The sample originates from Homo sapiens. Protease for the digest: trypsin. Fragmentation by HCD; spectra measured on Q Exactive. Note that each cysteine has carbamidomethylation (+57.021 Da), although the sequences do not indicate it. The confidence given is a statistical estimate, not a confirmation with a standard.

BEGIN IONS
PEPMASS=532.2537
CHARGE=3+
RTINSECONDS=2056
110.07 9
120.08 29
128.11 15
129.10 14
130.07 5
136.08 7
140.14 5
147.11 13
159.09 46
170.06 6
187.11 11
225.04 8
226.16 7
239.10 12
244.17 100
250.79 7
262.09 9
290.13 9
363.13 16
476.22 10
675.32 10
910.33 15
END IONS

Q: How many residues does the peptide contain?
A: 13 residues.

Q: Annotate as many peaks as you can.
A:
147.11 → y1
244.17 → y2
262.09 → b2
363.13 → b3
476.22 → b4
675.32 → b6
129.10 → y1-H2O
226.16 → y2-H2O
159.09 → W immonium

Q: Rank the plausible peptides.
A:
- M[Oxidation]NTLQAIWMMDPK (prob. 99%)

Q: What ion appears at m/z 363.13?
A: Peak at m/z 363.13, assigned b3: the first 3 residues (MNT), charge 1+.

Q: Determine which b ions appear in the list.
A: b2, b3, b4 and b6.